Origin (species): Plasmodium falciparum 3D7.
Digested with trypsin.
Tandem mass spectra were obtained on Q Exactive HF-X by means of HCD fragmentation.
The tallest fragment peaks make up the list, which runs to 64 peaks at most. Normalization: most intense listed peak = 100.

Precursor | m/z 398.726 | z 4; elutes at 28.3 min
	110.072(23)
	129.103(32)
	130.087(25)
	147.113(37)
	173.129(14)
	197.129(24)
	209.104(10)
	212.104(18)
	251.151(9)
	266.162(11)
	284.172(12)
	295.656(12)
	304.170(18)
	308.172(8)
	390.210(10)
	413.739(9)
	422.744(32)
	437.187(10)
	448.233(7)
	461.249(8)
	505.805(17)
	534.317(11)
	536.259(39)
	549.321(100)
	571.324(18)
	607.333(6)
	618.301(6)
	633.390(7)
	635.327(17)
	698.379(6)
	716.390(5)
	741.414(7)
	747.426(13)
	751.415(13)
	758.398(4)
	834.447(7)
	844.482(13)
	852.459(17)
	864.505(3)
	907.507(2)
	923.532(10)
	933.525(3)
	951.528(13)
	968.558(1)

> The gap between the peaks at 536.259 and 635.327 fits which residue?
The gap equals 99.068 and corresponds to valine (V), which has a residue mass of 99.068.

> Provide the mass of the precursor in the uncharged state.
1590.875 Da, which is the difference m/z − 1.00728 multiplied by 4.

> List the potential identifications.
{"VAHNNVLPNVHLHK": "near certain, 99%"}

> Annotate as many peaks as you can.
  110.072 H immonium
  129.103 y1-H2O
  130.087 y1-NH3
  147.113 y1
  266.162 y2-H2O
  284.172 y2
  308.172 b3
  422.744 y7^2+
  437.187 int. AHNN
  448.233 int. PNVH
  534.317 y4
  536.259 b5
  607.333 a6
  618.301 b6-NH3
  633.390 y5
  635.327 b6
  698.379 int. PNVHLH
  747.426 y6
  844.482 y7

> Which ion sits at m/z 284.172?
m/z 284.172, ion y2, the last 2 residues (HK), charge 1+.

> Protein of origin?
60S ribosomal protein L13 (PF3D7_0814000, Q8IAX6), residues 2 to 15.